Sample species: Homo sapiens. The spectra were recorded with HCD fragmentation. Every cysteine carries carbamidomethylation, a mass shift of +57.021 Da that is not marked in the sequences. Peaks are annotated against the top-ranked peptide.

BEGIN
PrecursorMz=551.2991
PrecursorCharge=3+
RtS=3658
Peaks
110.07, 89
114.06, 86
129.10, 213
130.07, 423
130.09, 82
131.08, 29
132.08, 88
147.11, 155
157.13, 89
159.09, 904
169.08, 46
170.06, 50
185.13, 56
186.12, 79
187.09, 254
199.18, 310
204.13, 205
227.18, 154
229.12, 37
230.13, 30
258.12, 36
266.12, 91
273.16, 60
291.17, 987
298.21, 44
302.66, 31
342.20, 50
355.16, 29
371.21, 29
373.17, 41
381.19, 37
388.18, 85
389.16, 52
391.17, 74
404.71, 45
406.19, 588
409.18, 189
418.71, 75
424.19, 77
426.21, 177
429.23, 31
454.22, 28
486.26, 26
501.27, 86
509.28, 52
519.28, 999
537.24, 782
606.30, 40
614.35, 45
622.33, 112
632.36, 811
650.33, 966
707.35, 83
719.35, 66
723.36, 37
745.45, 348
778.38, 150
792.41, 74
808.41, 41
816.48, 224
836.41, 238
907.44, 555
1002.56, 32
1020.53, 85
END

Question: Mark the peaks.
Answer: 147.11 -> y1 +K | 204.13 -> y2 +G | 291.17 -> y3 +S | 406.19 -> y4 +D | 519.28 -> y5 +L | 632.36 -> y6 +L | 745.45 -> y7 +L | 816.48 -> y8 +A | 1002.56 -> y9 +W | 114.06 -> b1 +(+42.01)-A | 409.18 -> b4 +GTH | 537.24 -> b5 +Q | 650.33 -> b6 +I | 836.41 -> b7 +W | 418.71 -> b7 2+ | 907.44 -> b8 +A | 454.22 -> b8 2+ | 1020.53 -> b9 +L | 129.10 -> y1-H2O | 130.09 -> y1-NH3 | 186.12 -> y2-H2O | 273.16 -> y3-H2O | 388.18 -> y4-H2O | 389.16 -> y4-NH3 | 501.27 -> y5-H2O | 614.35 -> y6-H2O | 391.17 -> b4-H2O | 381.19 -> a4 | 622.33 -> a6 | 808.41 -> a7 | 157.13 -> int. AL-CO | 185.13 -> int. AL | 199.18 -> int. LL-CO | 227.18 -> int. LL | 229.12 -> int. LD | 230.13 -> int. WA-CO | 258.12 -> int. WA | 266.12 -> int. HQ | 298.21 -> int. ALL | 342.20 -> int. LLD | 371.21 -> int. IWA | 373.17 -> int. LDSG | 424.19 -> int. GTHQ | 429.23 -> int. LLDS | 110.07 -> imm. H | 159.09 -> imm. W

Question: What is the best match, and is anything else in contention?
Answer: (+42.01)-AGTHQIWALLLDSGK (confident)

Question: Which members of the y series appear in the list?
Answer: y1, y2, y3, y4, y5, y6, y7, y8 and y9.